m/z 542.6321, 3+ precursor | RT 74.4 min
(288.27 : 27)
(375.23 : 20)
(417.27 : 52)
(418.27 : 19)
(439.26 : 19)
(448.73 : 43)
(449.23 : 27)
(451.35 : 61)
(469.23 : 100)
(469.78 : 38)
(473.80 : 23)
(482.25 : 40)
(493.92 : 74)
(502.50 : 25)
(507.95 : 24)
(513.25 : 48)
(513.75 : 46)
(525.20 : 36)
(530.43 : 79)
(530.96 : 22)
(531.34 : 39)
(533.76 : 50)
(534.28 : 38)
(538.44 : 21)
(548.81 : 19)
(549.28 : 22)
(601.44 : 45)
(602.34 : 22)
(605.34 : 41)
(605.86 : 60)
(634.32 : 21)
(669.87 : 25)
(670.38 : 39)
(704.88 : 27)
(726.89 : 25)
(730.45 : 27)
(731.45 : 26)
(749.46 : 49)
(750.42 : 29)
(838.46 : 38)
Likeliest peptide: (+304.21)-GASTGAFEAIELR
Confidence: firm, 99%
Modified residues: a TMTpro tag on the N-terminus; Molecular formula: C65[13C]7H117N17[15N]2O23; Calculated monoisotopic mass: 1624.8745 Da; Error: -0.0 ppm; Intensity explained: 38%; Cleavages seen: 6 of 12; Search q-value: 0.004; Source protein: Enolase (eno, A0ABY3WSE9); Position in protein: 40-52; Taxon: Streptomyces formicae; Neutral mass: 1624.874 Da; Cleavage: one end was not made by the enzyme
Assignments: y2 = 288.27 | b6++ = 375.23 | y3 = 417.27 | y3 iso1 = 418.27 | y7++ = 439.26 | b7++ = 448.73 | b8++ = 513.25 | y4 = 530.43 | b9++ = 549.28 | y5 = 601.44 | y5 iso1 = 602.34 | b10++ = 605.34 | b11++ = 669.87 | y6 = 730.45 | b6 = 749.46 | b6 iso1 = 750.42

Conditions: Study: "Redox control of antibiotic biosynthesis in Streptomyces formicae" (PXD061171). The sample is from Streptomyces formicae. Experimental condition: material: whole-cell biomass; medium: SFM agar; time: 5 days growth. Protease used: trypsin. The mass spectrometer used was Orbitrap Eclipse, with CID as the fragmentation method. Fragments were measured at unit resolution, so match them within 0.5 m/z.